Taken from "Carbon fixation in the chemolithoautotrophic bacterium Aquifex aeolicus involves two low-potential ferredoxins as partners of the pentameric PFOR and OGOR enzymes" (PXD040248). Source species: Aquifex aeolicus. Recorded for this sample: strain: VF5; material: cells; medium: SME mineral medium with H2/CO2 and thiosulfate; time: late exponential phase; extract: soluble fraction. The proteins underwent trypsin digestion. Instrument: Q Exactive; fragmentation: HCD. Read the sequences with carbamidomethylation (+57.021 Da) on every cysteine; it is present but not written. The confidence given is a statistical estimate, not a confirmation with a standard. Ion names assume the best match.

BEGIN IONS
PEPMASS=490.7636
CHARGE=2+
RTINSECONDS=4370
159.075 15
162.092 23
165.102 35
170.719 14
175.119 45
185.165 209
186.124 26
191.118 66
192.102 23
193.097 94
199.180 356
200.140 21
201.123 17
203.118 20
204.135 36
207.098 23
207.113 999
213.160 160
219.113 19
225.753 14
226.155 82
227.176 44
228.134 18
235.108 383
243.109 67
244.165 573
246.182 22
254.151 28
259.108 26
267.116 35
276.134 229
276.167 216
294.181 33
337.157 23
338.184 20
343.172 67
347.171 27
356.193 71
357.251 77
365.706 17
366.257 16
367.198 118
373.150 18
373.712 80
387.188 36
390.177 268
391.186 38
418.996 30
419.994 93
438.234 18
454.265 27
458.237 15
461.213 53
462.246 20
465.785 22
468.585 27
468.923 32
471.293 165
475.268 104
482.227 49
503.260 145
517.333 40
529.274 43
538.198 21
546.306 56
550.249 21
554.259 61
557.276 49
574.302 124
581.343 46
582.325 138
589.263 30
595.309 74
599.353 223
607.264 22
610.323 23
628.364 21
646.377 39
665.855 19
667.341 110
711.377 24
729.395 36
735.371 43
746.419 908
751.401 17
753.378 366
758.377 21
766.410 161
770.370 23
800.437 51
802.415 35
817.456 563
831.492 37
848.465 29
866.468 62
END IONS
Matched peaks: 244.165 y2 +PK, 357.251 y3 +L, 471.293 y4 +N, 599.353 y5 +Q, 746.419 y6 +F, 373.712 y6++, 817.456 y7 +A, 235.108 b2 +YA, 226.155 y2-H2O, 454.265 y4-NH3, 582.325 y5-NH3, 729.395 y6-NH3, 800.437 y7-NH3, 207.113 a2, 191.118 int AF-CO, 200.140 int NL-CO, 219.113 int AF, 228.134 int NL, 243.109 int QN, 276.134 int FQ, 347.171 int AFQ, 356.193 int QNL, 390.177 int FQN, 461.213 int AFQN, 503.260 int FQNL
Potential peptides: {"YAFQNLPK": "99%"}
Mods: none
Elemental formula: C47H69N11O12
Monoisotopic mass: 979.5127 Da
Precursor mass error: -0.1 ppm
Matched intensity: 58%
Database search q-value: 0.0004
Source protein: Rhodanese domain-containing protein (aq_477, O66774)
Taxon: Aquifex aeolicus
Measured neutral mass: 979.513 Da
Order taken from the database: P7-K8